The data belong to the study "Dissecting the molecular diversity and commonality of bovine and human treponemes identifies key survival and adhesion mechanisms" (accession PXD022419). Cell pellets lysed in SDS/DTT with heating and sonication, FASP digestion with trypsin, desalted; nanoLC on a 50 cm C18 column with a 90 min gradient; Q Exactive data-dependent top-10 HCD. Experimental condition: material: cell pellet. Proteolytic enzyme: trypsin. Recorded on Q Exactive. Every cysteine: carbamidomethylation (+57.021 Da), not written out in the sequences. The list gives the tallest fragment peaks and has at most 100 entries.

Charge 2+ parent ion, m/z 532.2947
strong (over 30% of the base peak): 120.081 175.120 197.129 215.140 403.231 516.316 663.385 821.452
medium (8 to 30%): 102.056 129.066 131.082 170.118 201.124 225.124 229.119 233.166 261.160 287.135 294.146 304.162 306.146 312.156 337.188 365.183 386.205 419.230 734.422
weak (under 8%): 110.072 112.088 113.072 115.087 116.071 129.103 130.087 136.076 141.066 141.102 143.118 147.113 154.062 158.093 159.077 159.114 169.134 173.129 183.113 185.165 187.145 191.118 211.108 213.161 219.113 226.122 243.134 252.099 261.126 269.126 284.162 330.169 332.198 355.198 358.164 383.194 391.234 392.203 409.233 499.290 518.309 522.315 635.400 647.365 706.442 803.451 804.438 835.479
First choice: EISAFIVER (prob. 0.99)
Chemical formula: C48H78N12O15
Error: +3.7 ppm
Matched intensity: 79%
Backbone bonds with an ion: 7 of 8
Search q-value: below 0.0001
Protein match: Cyclohex-1-ene-1-carbonyl-CoA dehydrogenase (HMPREF9195_00088, A0AA87THK4)
Measured neutral mass: 1062.575 Da
Peaks accounted for: {"a1+": 102.056, "immonium R-NH3": 112.088, "immonium F": 120.081, "internal SA-CO": 131.082, "internal SA-H2O": 141.066, "y1-NH3+": 158.093, "internal SA": 159.077, "internal IS-CO": 173.129, "y1+": 175.120, "internal IS-H2O": 183.113, "internal IV-CO": 185.165, "internal AF-CO": 191.118, "internal IS": 201.124, "internal VE-H2O": 211.108, "internal IV": 213.161, "a2+": 215.140, "internal AF": 219.113, "b2-H2O+": 225.124, "internal VE": 229.119, "internal FI-CO": 233.166, "b2+": 243.134, "internal FI": 261.160, "y2-NH3+": 287.135, "y2+": 304.162, "internal SAF": 306.146, "b3-H2O+": 312.156, "b3+": 330.169, "y5++": 332.198, "b4-H2O+": 383.194, "y3-NH3+": 386.205, "y3+": 403.231, "internal ISAF": 419.230, "y4-NH3+": 499.290, "y4+": 516.316, "y5+": 663.385, "y6+": 734.422, "y7-H2O+": 803.451, "y7+": 821.452}